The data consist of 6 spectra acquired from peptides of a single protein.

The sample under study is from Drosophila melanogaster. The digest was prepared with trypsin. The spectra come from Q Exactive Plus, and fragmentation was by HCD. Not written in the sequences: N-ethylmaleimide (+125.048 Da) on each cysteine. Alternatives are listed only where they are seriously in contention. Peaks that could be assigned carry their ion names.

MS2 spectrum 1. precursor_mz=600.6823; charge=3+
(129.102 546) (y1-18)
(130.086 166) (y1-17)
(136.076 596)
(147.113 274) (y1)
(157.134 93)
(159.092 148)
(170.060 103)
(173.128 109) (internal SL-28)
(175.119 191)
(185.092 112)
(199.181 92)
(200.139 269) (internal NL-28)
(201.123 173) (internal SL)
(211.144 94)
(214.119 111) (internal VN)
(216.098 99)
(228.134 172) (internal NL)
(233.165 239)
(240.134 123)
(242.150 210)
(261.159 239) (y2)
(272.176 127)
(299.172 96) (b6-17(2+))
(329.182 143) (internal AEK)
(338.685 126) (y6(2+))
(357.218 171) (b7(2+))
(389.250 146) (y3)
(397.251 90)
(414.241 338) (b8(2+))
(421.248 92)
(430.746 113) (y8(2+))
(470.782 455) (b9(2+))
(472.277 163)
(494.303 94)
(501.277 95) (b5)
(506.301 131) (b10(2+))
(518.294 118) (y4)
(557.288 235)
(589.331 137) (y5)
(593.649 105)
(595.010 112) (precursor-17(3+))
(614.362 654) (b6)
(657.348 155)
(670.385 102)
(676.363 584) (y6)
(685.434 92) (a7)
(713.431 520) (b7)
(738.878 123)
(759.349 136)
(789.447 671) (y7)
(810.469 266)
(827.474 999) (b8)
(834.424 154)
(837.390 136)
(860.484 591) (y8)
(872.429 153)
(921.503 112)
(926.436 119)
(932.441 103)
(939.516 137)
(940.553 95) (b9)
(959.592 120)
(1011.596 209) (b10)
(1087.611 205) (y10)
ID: SRGSLLVNLALSAEKNK, 99%

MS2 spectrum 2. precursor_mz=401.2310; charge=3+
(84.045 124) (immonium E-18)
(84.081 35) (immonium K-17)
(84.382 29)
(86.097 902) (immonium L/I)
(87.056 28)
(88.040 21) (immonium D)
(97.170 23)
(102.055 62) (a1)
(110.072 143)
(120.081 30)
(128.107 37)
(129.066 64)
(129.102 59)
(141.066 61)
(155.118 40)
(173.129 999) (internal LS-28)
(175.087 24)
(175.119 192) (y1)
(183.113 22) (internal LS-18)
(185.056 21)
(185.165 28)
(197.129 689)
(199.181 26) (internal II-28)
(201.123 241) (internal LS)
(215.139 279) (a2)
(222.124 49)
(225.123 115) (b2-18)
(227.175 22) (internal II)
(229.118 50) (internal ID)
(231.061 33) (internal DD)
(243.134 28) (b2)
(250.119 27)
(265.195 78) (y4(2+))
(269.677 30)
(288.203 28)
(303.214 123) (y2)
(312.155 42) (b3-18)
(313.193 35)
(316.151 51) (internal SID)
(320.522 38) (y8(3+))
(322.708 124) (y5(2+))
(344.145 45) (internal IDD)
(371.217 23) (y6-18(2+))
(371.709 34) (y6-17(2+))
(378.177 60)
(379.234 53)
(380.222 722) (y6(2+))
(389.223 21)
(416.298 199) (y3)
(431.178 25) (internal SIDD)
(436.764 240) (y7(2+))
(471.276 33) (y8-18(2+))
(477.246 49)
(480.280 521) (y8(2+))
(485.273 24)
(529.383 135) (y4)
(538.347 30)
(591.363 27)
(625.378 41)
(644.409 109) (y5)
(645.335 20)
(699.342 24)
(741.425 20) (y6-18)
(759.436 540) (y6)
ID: ELSIDDIIKR, 99%

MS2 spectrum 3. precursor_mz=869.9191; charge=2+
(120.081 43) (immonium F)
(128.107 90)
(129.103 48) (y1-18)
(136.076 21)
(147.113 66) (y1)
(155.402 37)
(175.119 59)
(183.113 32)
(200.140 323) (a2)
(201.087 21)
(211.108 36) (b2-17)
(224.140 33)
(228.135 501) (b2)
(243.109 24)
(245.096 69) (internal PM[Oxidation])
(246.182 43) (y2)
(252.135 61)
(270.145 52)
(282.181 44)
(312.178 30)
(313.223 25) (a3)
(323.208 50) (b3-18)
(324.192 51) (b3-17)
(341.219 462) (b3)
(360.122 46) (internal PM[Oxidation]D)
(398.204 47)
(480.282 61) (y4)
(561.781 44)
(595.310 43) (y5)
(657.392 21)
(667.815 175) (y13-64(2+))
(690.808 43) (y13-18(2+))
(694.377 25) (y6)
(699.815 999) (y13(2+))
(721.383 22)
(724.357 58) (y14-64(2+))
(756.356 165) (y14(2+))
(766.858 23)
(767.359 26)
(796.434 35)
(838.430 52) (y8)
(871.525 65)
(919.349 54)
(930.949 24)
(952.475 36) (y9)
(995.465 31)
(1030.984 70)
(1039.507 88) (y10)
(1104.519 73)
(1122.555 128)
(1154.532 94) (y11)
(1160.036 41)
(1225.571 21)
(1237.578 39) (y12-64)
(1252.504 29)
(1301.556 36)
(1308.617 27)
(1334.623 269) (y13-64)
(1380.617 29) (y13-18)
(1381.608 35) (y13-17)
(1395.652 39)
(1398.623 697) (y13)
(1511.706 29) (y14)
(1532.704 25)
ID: NLLPM[Oxidation]DSNGSVDSFVK, 99%

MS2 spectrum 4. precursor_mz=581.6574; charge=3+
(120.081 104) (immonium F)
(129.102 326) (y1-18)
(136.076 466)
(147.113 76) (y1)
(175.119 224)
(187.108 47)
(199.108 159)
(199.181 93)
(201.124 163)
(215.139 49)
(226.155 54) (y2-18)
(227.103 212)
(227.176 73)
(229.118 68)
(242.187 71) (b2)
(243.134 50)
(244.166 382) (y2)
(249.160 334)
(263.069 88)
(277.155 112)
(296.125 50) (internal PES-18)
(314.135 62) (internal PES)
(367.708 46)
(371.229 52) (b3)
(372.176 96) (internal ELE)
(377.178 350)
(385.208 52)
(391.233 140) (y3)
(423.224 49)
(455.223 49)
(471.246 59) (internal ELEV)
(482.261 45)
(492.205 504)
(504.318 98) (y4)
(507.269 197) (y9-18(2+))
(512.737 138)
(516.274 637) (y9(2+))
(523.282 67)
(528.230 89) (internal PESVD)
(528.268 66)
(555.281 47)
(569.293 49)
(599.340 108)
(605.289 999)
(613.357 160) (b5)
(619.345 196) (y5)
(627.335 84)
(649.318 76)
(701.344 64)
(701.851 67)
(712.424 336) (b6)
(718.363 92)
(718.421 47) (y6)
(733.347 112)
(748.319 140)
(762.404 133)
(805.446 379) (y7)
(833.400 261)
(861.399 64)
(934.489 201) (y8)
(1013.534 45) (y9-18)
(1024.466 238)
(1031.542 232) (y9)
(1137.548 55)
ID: IKELEVPESVDIFPK, 99%
Further peaks fit a co-eluting peptide: YLKDEIM[Oxidation]DIIDSDR, charge 3, m/z 581.28; its peaks: y1 = 175.12 | b2 = 277.16 | y3 = 377.18 | y4 = 492.21 | y5 = 605.29 | b5 = 649.32 | b6 = 762.40 | y7 = 833.40 | b8 = 1024.47 | b9 = 1137.55

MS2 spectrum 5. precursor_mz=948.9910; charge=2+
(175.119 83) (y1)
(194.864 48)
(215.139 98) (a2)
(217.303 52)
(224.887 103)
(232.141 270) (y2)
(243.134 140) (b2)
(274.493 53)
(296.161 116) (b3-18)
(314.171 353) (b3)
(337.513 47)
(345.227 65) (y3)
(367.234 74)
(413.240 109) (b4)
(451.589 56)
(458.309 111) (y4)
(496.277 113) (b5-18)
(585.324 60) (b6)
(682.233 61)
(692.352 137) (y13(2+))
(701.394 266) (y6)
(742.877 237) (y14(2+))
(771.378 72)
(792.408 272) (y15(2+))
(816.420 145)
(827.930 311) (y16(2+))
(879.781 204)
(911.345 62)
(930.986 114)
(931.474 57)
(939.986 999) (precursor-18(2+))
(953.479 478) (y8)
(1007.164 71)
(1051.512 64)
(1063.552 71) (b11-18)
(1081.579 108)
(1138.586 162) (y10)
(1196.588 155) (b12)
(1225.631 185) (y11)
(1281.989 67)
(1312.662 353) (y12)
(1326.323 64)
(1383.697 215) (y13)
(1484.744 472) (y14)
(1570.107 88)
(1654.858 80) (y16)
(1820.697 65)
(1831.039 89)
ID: EIAVTASSGKHDNELIGR, 99%

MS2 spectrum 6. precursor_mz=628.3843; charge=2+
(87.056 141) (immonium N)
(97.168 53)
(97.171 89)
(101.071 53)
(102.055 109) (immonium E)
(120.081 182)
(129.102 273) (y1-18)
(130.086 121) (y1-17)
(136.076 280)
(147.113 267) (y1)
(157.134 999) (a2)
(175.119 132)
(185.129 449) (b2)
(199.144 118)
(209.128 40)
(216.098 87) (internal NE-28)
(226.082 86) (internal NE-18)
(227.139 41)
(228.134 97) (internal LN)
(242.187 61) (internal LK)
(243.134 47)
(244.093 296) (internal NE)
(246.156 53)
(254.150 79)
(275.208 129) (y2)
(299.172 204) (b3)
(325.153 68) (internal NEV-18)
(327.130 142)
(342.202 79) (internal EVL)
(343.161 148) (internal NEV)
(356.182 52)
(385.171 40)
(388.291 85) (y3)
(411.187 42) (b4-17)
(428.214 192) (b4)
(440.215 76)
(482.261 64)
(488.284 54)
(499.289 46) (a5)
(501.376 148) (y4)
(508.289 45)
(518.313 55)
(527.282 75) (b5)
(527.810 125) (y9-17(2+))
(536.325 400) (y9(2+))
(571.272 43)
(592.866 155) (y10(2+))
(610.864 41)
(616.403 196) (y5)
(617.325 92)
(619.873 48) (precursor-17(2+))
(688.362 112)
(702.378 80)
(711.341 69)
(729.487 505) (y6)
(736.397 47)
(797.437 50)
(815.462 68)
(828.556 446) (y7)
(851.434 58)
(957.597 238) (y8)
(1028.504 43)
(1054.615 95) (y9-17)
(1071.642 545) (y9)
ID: ALNEVLDILKK, 99%

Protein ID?
Protein unc-13 homolog 4B (stac, Q9VBY8).

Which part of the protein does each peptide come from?
EIAVTASSGKHDNELIGR (281-298), SRGSLLVNLALSAEKNK (325-341), ALNEVLDILKK (473-483), IKELEVPESVDIFPK (484-498), ELSIDDIIKR (798-807), NLLPMDSNGSVDSFVK (1014-1029).

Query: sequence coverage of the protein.
Covered residues: 87/1153 (8%).